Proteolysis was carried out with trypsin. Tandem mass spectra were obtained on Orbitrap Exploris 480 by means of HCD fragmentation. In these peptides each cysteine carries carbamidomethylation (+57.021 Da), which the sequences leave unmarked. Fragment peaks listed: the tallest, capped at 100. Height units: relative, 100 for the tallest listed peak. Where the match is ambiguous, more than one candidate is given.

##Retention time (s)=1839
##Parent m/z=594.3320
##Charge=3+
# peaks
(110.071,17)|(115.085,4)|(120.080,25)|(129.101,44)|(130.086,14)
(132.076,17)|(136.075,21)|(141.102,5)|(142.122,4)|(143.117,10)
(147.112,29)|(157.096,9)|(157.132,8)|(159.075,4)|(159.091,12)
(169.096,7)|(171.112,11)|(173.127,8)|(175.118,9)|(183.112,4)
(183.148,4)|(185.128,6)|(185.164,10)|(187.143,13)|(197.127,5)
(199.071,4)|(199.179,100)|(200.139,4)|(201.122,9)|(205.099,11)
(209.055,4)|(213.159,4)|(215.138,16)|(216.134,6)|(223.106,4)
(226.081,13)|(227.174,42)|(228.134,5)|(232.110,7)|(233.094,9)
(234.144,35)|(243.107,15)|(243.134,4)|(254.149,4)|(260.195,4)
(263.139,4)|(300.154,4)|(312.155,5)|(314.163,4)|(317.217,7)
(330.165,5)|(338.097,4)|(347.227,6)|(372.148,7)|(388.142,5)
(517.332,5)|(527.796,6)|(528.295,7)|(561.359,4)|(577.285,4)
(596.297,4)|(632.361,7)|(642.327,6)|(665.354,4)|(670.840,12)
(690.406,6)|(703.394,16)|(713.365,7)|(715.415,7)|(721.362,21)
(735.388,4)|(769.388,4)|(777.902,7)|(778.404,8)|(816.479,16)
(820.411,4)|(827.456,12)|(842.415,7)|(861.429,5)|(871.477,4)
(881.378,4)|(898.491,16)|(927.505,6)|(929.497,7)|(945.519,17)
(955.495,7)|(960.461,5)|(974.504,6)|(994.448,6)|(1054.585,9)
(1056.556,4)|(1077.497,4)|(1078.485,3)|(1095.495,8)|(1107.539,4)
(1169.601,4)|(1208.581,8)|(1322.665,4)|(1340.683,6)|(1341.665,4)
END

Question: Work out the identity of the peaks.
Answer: 147.112 y1 +K | 234.144 y2 +S | 347.227 y3 +I | 561.359 y5 +TL | 690.406 y6 +E | 827.456 y7 +H | 898.491 y8 +A | 1054.585 y10 +GV | 527.796 y10 2+ | 1169.601 y11 +D | 642.327 y12 2+ +N | 1340.683 y13 +G | 670.840 y13 2+ | 721.362 y14 2+ +T | 777.902 y15 2+ +I | 227.174 b2 +LI | 129.101 y1-H2O | 130.086 y1-NH3 | 216.134 y2-H2O | 1322.665 y13-H2O | 769.388 y15-NH3 2+ | 199.179 a2 | 228.134 int. GVA | 388.142 int. TGND | 110.071 imm(H) | 528.295 y10 2+ isotope | 778.404 y15 2+ isotope

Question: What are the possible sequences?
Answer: LIITGNDGVAHETLISK
How sure: 0.99

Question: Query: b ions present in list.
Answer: b2.

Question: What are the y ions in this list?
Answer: y1, y2, y3, y5, y6, y7, y8, y10, y11, y12, y13, y14 and y15.